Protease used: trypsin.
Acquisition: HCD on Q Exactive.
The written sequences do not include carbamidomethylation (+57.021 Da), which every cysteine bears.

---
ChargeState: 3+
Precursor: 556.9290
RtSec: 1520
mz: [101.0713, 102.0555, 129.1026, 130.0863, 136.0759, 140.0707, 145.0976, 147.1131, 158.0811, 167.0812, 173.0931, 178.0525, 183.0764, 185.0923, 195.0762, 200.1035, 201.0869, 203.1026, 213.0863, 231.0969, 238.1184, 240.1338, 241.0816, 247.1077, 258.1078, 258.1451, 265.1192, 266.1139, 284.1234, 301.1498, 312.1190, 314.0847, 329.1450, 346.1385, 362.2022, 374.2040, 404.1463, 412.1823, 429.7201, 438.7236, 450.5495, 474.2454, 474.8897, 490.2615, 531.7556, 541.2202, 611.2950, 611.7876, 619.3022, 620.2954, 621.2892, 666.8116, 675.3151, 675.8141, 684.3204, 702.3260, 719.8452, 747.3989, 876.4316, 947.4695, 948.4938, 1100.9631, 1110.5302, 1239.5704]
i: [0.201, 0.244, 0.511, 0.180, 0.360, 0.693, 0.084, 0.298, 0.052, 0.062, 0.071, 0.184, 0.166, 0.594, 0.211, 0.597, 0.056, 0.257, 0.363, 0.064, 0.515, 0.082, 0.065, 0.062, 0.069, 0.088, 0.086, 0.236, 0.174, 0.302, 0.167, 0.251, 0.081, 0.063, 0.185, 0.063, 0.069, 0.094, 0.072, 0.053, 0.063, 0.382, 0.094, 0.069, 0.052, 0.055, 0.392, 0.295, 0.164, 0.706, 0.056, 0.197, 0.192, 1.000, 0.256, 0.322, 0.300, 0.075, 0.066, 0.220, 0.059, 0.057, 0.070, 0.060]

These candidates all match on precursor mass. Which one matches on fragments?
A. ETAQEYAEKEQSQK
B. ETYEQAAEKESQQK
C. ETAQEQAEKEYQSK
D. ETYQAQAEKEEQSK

A - ETAQEYAEKEQSQK.

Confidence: high
Fragment ions:
  147.11 y1
  362.20 y3
  490.26 y4
  619.30 y5
  747.40 y6
  374.20 y6^2
  876.43 y7
  438.72 y7^2
  947.47 y8
  474.25 y8^2
  1110.53 y9
  1239.57 y10
  620.30 y10^2
  684.32 y11^2
  719.85 y12^2
  231.10 b2
  129.10 y1-18
  130.09 y1-17
  258.15 y2-17
  173.09 y3-17^2
  301.15 y5-18^2
  429.72 y7-18^2
  611.30 y10-18^2
  611.79 y10-17^2
  675.32 y11-18^2
  675.81 y11-17^2
  213.09 b2-18
  284.12 b3-18
  412.18 b4-18
  541.22 b5-18
  102.06 a1
  203.10 a2
  183.08 internal AE-18
  200.10 internal AQ
  201.09 internal AE
  258.11 internal QE
  329.15 internal AQE
  101.07 Imm-Q
  136.08 Imm-Y